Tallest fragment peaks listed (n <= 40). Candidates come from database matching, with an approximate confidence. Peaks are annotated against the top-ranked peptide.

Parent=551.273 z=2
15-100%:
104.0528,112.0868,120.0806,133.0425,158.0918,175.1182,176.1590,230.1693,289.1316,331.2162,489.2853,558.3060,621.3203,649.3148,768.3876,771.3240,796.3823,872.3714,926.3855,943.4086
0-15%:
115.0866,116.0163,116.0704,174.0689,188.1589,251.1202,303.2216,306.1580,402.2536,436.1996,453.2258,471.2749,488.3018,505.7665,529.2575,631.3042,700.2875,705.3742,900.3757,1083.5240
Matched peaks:
y(1)	175.12
y(2)	306.16
y(3)	453.23
y(5)	700.29
y(6)	771.32
b(1)	331.22
b(2)	402.25
b(3)	489.29
b(4)	649.31
b(5)	796.38
y(1)-NH3	158.09
y(2)-NH3	289.13
y(3)-NH3	436.20
b(3)-H2O	471.27
b(4)-H2O	631.30
a(1)	303.22
a(4)	621.32
a(5)	768.39
immonium M	104.05
immonium R-NH3	112.09
immonium F	120.08
immonium C(cam)	133.04
whole tag	230.17
Best match: (+229.16)-TASC(+57.02)FMR, probability 0.99
Monoisotopic mass: 1100.5310 Da
Share of listed intensity explained: 72%
Bonds covered: 6 of 6
Taxon: Nematostella vectensis
Precursor neutral mass: 1100.531 Da
Stretches of unproven order: none

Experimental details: The biological material was derived from Nematostella vectensis. Conditions of this sample: material: decellularized mesoglea (extracellular matrix). The digesting enzyme was trypsin. Note that the instrument was Q Exactive.